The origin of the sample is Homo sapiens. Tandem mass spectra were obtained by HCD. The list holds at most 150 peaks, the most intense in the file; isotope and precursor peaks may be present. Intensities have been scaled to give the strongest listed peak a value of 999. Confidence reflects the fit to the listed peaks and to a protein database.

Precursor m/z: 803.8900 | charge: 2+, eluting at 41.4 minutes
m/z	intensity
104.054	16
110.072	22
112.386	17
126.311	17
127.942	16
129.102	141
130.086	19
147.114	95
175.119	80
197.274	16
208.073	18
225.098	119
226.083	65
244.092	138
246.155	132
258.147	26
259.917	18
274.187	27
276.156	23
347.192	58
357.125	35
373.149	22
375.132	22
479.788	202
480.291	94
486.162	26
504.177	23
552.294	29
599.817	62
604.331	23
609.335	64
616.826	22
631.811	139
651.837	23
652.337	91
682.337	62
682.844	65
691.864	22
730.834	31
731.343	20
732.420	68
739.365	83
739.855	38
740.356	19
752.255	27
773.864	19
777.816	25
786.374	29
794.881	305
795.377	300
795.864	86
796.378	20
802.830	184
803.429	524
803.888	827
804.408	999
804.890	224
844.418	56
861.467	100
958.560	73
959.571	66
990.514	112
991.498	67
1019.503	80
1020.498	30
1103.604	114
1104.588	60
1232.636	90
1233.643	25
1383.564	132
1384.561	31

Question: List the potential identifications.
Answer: ENMELEEKEKAEK
Estimated confidence: near certain

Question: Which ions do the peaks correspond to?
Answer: 147.114: y1 +K, 276.156: y2 +E, 347.192: y3 +A, 604.331: y5 +EK, 732.420: y6 +K, 861.467: y7 +E, 990.514: y8 +E, 1103.604: y9 +L, 552.294: y9++, 1232.636: y10 +E, 616.826: y10++, 682.337: y11++ +M, 739.365: y12++ +N, 244.092: b2 +EN, 375.132: b3 +M, 504.177: b4 +E, 730.834: b12++, 129.102: y1-H2O, 130.086: y1-NH3, 258.147: y2-H2O, 226.083: b2-H2O, 357.125: b3-H2O, 486.162: b4-H2O, 794.881: precursor-H2O++, 803.888: precursor++, 104.054: imm(M), 682.844: y11++ iso1, 795.377: precursor-H2O++ iso1, 1233.643: y10 iso1

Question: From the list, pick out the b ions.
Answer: b2, b3, b4 and b12.

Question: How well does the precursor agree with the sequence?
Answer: The theoretical m/z is 803.8851, which gives an error of +6.1 ppm.

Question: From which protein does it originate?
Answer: SWI/SNF-related matrix-associated actin-dependent regulator of chromatin subfamily A member 5 (SMARCA5, O60264), residues 1011 to 1023.